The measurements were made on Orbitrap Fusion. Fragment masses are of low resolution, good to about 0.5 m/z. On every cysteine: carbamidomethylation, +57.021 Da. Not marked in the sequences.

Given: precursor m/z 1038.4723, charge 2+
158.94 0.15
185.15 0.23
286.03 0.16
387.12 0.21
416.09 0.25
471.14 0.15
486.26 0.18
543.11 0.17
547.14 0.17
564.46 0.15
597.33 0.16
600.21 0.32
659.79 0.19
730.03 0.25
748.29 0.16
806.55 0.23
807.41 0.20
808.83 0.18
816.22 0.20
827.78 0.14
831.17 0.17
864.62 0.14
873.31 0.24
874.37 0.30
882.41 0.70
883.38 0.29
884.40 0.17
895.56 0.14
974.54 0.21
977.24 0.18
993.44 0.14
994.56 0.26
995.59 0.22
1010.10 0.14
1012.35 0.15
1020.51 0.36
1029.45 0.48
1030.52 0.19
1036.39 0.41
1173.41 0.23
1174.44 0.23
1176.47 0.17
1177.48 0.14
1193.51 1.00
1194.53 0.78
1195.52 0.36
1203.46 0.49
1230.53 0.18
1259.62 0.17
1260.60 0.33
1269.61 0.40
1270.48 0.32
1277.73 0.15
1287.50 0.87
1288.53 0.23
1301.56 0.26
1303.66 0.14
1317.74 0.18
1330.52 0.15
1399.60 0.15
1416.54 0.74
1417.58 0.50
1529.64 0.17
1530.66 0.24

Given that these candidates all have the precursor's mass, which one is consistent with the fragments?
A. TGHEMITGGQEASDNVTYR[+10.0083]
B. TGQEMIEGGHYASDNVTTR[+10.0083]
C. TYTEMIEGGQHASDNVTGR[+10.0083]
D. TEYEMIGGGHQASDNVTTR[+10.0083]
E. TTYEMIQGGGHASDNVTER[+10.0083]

TGQEMIEGGHYASDNVTTR[+10.0083], listed as B.

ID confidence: 0.99
Marked peaks: 185.15: y1, 286.03: y2, 387.12: y3, 486.26: y4, 600.21: y5, 873.31: y8, 1036.39: y9, 1173.41: y10, 1230.53: y11, 1287.50: y12, 1416.54: y13, 1529.64: y14, 895.56: y16++, 158.94: b2, 416.09: b4, 547.14: b5, 1203.46: b11, 1012.35: a10, 1029.45: p-H2O++, 1288.53: y12 M+1, 1417.58: y13 M+1